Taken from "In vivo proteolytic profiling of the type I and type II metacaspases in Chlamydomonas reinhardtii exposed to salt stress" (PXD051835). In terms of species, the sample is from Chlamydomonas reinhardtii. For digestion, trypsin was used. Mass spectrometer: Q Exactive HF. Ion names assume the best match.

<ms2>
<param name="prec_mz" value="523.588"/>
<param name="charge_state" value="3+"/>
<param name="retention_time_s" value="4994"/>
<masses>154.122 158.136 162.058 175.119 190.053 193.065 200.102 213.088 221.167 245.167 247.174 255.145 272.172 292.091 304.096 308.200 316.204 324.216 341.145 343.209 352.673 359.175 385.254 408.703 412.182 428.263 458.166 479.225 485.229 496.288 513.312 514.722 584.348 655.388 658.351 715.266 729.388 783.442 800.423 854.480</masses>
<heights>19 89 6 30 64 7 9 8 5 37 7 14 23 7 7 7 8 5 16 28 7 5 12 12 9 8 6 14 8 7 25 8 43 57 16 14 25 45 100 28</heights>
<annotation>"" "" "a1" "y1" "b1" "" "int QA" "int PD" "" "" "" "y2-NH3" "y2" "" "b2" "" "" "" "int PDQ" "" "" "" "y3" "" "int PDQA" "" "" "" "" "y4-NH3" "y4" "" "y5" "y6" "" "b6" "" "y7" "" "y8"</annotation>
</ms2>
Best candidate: [+42.0106]-M[+15.9949]NPDQAAQAAQLPR
Match confidence: 0.99
Elemental formula: C64H105N21O23S | Calculated monoisotopic mass: 1567.7413 Da | Matched intensity: 49% | Bond coverage: 10 of 13 | Taxon: Chlamydomonas reinhardtii | Neutral mass: 1567.742 Da | Stretches of unproven order: P3-A6